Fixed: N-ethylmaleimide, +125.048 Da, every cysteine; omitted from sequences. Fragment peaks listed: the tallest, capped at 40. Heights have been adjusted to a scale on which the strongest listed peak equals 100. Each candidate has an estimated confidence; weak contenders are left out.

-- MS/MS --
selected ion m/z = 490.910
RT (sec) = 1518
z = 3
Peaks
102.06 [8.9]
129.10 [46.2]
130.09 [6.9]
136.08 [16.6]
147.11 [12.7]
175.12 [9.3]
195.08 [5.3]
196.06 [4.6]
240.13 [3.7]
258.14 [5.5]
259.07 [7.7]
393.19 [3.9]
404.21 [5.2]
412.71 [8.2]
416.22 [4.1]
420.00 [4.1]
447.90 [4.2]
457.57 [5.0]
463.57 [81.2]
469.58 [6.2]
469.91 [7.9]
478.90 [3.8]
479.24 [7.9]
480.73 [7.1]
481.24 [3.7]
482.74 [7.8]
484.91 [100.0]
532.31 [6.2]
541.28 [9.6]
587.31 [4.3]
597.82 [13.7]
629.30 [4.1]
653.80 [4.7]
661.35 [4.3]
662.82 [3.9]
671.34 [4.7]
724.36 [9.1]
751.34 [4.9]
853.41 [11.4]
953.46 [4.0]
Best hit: EM(+15.99)IKEYEKQEK
Confidence: 99%
Modifications: oxidation on M2; Elemental formula: C63H103N15O23S; Matched intensity: 62%; Bond coverage: 9 of 10; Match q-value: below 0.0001; Observed mass: 1469.708 Da; Order taken from the database: Q9-E10
Peak identities:
- 147.11: y1
- 404.21: y3
- 532.31: y4
- 661.35: y5
- 412.71: y6^2
- 953.46: y7
- 541.28: y8^2
- 597.82: y9^2
- 671.34: y10^2
- 447.90: y10^3
- 662.82: b10^2
- 129.10: y1-18
- 130.09: y1-17
- 258.14: y2-18
- 259.07: b2-18
- 629.30: b5-18
- 653.80: b10-18^2
- 102.06: a1
- 469.58: p-64^3
- 484.91: p-18^3
- 136.08: imm(Y)
- 469.91: p-64^3 isotope

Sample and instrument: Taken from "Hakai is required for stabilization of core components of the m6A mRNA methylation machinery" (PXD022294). This sample is of Drosophila melanogaster origin. Experimental condition: strain: S2R+; material: cells; genotype: control knockdown (lacZ dsRNA). Proteins were proteolysed with trypsin. Acquisition details: instrument Q Exactive Plus, fragmentation HCD.